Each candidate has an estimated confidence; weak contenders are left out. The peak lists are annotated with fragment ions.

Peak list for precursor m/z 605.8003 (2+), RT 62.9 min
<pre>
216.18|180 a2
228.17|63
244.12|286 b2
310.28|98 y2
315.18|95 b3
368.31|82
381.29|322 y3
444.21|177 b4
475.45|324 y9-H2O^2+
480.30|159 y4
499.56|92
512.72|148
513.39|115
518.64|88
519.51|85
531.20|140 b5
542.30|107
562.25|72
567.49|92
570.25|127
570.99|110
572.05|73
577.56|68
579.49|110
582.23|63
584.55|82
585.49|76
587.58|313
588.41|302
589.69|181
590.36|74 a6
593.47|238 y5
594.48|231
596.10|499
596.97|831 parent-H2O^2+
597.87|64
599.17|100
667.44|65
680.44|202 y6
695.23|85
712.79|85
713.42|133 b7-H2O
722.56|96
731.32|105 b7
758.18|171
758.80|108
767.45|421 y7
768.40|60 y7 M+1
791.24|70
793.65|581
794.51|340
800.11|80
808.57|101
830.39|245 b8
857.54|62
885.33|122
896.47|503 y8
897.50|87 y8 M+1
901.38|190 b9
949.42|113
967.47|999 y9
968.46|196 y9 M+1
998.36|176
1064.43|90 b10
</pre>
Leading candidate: [+57.0215]-DAAESSLVAYK
Assignment confidence: 0.80
Also possible: D[+57.0215]AAESSLVAYK, probability 0.05
Same sequence; the site is what is uncertain.
Observed mass: 1209.586 Da

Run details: Origin (species): Magallana gigas. Sample details: material: gill mitochondria; extract: phosphoprotein-enriched mitochondrial proteins. Proteolytic enzyme: trypsin. The fragments were produced by CID. Fragment m/z values are accurate only to about 0.5.